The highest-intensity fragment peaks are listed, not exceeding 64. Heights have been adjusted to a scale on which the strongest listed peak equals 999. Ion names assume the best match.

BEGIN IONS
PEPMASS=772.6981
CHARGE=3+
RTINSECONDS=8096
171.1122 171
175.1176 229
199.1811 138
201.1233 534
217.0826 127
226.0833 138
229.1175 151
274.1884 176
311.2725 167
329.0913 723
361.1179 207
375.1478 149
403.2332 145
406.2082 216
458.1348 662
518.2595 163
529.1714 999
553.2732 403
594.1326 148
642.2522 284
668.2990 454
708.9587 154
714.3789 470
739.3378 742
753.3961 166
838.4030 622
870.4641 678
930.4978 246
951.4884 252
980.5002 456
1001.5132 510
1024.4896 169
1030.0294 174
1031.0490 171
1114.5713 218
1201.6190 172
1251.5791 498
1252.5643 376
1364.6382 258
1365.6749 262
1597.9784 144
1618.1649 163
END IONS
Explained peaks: 175.1176 y1, 274.1884 y2, 403.2332 y3, 518.2595 y4, 714.3789 y6, 870.4641 y8, 1001.5132 y9, 1114.5713 y10, 1201.6190 y11, 329.0913 b3, 458.1348 b4, 529.1714 b5, 642.2522 b6, 753.3961 y7-H2O, 201.1233 internal SL, 217.0826 internal DT, 229.1175 internal EV, 361.1179 internal C[Carbamidomethyl]EA
Plausible peptides: {"[Glu->pyro-Glu]-EGC[Carbamidomethyl]EAIVDTGTSLMVGPVDEVR": 0.70}
Neutral mass: 2315.072 Da

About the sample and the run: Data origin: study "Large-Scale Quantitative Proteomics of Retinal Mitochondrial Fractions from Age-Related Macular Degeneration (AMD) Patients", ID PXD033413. Sample origin: Homo sapiens. The protease used was trypsin. The mass spectrometer was Orbitrap Fusion Lumos.